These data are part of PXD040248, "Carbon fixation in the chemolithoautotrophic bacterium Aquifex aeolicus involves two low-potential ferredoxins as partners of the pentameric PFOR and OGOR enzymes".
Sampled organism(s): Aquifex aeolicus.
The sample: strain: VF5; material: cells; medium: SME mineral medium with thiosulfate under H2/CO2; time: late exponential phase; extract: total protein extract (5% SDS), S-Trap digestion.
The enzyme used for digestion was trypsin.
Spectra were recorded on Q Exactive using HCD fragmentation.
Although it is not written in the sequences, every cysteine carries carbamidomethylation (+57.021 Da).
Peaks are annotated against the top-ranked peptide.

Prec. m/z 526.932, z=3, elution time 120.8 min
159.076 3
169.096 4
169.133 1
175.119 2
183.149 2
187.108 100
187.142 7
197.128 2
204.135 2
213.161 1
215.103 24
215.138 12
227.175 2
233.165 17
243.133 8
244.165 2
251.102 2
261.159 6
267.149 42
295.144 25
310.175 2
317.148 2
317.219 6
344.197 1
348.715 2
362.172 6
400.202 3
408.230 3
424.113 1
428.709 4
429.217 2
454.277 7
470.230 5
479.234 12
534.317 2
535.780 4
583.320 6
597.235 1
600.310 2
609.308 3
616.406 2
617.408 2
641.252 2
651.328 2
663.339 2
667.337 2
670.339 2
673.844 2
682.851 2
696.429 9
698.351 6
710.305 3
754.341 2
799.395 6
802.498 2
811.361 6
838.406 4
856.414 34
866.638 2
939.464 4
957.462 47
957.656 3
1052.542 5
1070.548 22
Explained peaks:
317.219: y3 +GLK
454.277: y4 +H
583.320: y5 +E
698.351: y6 +D
799.395: y7 +T
400.202: y7++
856.414: y8 +G
428.709: y8++
957.462: y9 +T
479.234: y9++
1070.548: y10 +L
535.780: y10++
609.308: y11++ +F
682.851: y12++ +F
215.103: b2 +DV
362.172: b3 +F
838.406: y8-H2O
939.464: y9-H2O
470.230: y9-H2O++
1052.542: y10-H2O
600.310: y11-H2O++
673.844: y12-H2O++
187.108: a2
159.076: internal TG
187.142: internal LT-CO
197.128: internal LT-H2O
215.138: internal LT
233.165: internal FL-CO
261.159: internal FL
267.149: internal FF-CO
295.144: internal FF
408.230: internal FFL
Suggested sequence: DVFFLTGTDEHGLK
Reliability: very high, 99%
PTMs: none; Calculated monoisotopic mass: 1577.7726 Da; Intensity explained: 85%; Bonds covered: 10 of 13; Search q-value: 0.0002; Source protein: Methionine--tRNA ligase (metG, O67298); Position in protein: 44-57; Taxon: Aquifex aeolicus; Measured neutral mass: 1577.774 Da; Peptide ends: one end was not made by the enzyme; Order not shown by the fragments: D1-V2, G12-K14